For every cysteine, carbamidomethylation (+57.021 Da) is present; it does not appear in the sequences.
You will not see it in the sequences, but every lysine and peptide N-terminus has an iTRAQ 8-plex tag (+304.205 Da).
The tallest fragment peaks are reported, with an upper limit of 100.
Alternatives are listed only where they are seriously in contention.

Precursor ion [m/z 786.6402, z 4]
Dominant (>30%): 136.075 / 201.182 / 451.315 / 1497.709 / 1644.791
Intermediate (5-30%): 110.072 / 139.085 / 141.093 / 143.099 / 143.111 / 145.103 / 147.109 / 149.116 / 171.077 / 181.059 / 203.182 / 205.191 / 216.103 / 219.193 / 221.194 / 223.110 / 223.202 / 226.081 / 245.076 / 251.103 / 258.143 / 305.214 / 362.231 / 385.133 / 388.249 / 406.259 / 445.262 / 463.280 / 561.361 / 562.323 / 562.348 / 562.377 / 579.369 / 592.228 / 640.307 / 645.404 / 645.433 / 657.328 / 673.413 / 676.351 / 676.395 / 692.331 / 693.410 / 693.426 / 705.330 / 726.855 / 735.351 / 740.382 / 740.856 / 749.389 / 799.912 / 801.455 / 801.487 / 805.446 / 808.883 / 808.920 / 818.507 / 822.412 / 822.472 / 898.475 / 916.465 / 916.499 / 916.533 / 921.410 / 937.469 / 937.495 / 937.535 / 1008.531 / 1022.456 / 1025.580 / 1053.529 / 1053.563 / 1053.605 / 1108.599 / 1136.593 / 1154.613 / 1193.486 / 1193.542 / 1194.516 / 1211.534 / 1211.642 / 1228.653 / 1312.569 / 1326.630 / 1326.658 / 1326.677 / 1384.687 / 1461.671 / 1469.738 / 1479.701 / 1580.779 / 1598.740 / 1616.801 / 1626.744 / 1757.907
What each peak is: y1 +K (451.315), y2 +Q (579.369), y3 +N (693.426), y4 +E (822.472), y5 +D (937.495), y6 +A (1008.531), y7 +Q (1136.593), b1 +T (406.259), b2 +G (463.280), b4 +PI (673.413), b5 +Q (801.487), b6 +D (916.499), b7 +H (1053.563), b8 +T (1154.613), b9 +G (1211.642), b10 +D (1326.658), b11(2+) +G (692.331), b12 +N (1497.709), b13 +F (1644.791), b14 +I (1757.907), y2-17 (562.348), y3-17 (676.395), y4-17 (805.446), b12-18 (1479.701), b12-17(2+) (740.856), a13 (1616.801), int YS-28 (223.110), int DE (245.076), int YS (251.103), imm H (110.072), imm Y (136.075), tag ion (305.214)
Rank 1: TGPIQDHTGDGNFIYSQADENQK
Confidence: 99%
PTMs: only the fixed ones; Theoretical neutral mass: 3142.5417 Da; Matched intensity: 48%; Bonds covered: 20 of 22; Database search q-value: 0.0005; Organism: Felis catus; Measured neutral mass: 3142.532 Da

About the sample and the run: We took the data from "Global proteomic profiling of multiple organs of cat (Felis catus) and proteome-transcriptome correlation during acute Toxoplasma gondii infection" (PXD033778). Sample origin: Felis catus. Recorded for this sample: time: 7 days post-infection. Proteolytic enzyme: trypsin. The peptides were measured on TripleTOF 5600.